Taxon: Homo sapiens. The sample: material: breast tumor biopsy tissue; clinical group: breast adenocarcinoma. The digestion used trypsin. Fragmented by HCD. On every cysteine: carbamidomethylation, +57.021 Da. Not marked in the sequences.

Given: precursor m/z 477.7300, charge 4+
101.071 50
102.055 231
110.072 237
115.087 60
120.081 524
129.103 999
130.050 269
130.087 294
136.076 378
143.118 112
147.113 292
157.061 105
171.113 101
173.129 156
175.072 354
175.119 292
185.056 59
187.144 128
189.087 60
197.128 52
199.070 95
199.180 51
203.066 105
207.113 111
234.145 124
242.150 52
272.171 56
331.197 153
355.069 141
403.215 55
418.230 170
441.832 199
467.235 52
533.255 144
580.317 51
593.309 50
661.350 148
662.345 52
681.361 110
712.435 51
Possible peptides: {"DSEAQ[+0.9840]RLPDSFKDSPSK": "probable, 85%"}
Elemental formula: C80H126N22O32 | Error: +0.0 ppm | Bond coverage: 7 of 16 | Taxon: Homo sapiens | Observed mass: 1906.891 Da | Order taken from the database: D1-S2, E3-F11
Labelled peaks:
129.103: y1-H2O
120.081: imm(F)
175.072: a2
130.087: y1-NH3
147.113: y1
102.055: imm(E)
418.230: y4
331.197: y3
661.350: y6
533.255: y5
234.145: y2
203.066: b2
185.056: b2-H2O